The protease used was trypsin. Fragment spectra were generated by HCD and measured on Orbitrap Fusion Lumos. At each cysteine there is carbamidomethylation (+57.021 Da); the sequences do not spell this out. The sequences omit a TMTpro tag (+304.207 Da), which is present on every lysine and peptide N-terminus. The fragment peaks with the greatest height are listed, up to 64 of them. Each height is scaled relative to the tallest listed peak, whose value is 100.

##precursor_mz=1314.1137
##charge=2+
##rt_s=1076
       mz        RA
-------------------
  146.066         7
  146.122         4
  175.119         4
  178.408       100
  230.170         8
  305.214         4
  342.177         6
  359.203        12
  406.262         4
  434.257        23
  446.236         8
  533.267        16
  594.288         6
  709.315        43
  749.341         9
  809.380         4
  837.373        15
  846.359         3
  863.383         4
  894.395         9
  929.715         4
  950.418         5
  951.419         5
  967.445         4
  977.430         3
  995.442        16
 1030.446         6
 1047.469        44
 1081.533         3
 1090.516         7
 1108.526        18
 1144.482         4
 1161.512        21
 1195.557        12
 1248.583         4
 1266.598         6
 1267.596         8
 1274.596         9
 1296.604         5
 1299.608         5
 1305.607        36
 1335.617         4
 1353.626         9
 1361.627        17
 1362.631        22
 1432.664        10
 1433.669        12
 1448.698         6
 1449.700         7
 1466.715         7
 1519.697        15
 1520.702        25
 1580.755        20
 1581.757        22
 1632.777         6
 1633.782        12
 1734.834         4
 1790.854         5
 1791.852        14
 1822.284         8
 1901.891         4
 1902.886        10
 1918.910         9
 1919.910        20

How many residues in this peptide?
22 residues long.

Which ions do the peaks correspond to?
{"1047.469": "y10", "709.315": "b3", "1305.607": "p-17^2", "1520.702": "y15 M+1", "434.257": "b1", "1581.757": "b12 M+1", "1362.631": "y13 M+1", "1161.512": "y11", "1919.910": "y19 M+1", "1580.755": "b12", "1108.526": "b7", "1361.627": "y13", "995.442": "b6", "533.267": "y5", "837.373": "b4", "1519.697": "y15", "1433.669": "y14 M+1", "359.203": "y3", "1195.557": "b8", "1432.664": "y14", "894.395": "b5", "1274.596": "y12", "749.341": "y7", "1353.626": "b10", "1918.910": "y19", "1267.596": "b9 M+1", "446.236": "y4", "1466.715": "b11", "1090.516": "b7-18", "1449.700": "b11-18 M+1", "594.288": "b2", "342.177": "y3-17", "1266.598": "b9", "1632.777": "y16", "1030.446": "y10-17", "1448.698": "b11-18", "951.419": "y9 M+1", "1790.854": "y18", "950.418": "y9", "863.383": "y8", "305.214": "whole tag", "1144.482": "y11-17", "809.380": "a4", "1335.617": "b10-18", "175.119": "y1", "1901.891": "y19-17", "1248.583": "b9-18", "406.262": "a1", "967.445": "a6", "977.430": "b6-18", "846.359": "y8-17"}

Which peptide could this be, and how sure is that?
ECDQGTLSASLNPSNSESSPSR
Match probability: 0.99

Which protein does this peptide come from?
Dynamin-binding protein (DNMBP, Q6XZF7), residues 1412 to 1433.

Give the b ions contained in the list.
b1, b2, b3, b4, b5, b6, b7, b8, b9, b10, b11 and b12.